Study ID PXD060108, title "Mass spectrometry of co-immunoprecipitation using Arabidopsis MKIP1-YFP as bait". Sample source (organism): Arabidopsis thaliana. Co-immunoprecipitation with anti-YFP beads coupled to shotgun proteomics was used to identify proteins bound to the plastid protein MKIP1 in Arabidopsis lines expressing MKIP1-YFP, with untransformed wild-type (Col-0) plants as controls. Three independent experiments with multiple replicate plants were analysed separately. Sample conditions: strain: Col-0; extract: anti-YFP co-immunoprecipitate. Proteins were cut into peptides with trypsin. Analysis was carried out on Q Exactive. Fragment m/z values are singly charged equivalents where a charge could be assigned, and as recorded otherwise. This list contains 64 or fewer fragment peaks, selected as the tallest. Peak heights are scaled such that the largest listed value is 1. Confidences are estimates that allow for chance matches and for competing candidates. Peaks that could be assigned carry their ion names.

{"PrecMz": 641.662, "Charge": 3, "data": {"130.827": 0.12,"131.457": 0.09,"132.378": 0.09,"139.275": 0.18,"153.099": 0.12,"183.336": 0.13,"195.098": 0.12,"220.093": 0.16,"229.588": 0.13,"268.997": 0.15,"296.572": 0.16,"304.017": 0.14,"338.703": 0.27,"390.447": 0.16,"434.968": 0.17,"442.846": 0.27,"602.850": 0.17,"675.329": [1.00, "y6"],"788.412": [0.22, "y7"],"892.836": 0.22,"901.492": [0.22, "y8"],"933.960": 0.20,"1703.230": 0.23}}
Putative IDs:
#1 FYDPTLGEVLLDGENIK	uncertain
Neutral mass: 1921.964 Da